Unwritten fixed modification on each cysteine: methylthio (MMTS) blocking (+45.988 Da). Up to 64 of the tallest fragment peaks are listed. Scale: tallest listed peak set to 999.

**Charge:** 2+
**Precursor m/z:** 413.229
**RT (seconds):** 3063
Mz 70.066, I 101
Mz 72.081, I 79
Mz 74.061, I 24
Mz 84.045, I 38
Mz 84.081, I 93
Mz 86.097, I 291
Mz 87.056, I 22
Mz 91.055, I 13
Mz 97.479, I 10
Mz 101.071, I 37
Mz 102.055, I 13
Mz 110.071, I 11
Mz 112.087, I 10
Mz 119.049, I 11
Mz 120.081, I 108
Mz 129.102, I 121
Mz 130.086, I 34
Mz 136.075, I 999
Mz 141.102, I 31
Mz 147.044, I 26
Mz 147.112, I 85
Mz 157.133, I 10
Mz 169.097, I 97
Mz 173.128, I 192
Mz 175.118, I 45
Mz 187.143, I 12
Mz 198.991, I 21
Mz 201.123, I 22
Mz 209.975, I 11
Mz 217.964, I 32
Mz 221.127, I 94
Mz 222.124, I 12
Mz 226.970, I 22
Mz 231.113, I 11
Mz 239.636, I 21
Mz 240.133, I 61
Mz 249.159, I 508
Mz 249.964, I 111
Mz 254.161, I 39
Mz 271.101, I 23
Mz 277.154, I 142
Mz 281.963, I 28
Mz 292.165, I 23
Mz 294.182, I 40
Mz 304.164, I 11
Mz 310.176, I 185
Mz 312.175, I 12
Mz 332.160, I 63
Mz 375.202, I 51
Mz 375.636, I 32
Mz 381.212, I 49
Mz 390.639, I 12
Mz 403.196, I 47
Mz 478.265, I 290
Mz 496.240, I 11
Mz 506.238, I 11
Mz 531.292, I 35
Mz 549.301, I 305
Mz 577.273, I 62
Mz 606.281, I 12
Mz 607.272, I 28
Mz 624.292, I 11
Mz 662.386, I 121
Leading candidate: YLAPAYK
Reliability: 0.99
Mods: none
Elemental formula: C41H60N8O10
Theoretical neutral mass: 824.4432 Da
Matched intensity: 72%
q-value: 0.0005
Protein: ATP synthase subunit 4, mitochondrial (ATP4, P05626)
Location: 107-113
Taxon: Saccharomyces cerevisiae
Measured neutral mass: 824.443 Da
Residues the ladder does not order: none
Labelled peaks:
m/z 136.075: Y immonium
m/z 249.159: a2
m/z 549.301: y5
m/z 86.097: L/I immonium
m/z 478.265: y4
m/z 310.176: y2
m/z 277.154: b2
m/z 662.386: y6
m/z 129.102: y1-H2O
m/z 70.066: P immonium
m/z 169.097: AP internal
m/z 84.081: K-NH3 immonium
m/z 147.112: y1
m/z 332.160: PAY internal
m/z 240.133: APA internal
m/z 381.212: y3
m/z 403.196: APAY internal
m/z 130.086: y1-NH3
m/z 141.102: AP-CO internal
m/z 292.165: y2-H2O
m/z 239.636: y4^2

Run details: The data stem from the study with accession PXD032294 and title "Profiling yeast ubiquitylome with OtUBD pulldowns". Organism of origin: Saccharomyces cerevisiae. Recorded for this sample: material: whole cell lysate, affinity pulldown eluate; medium: YPD; time: mid-exponential phase. Proteolysis was carried out with trypsin. The instrument in this experiment was Q Exactive.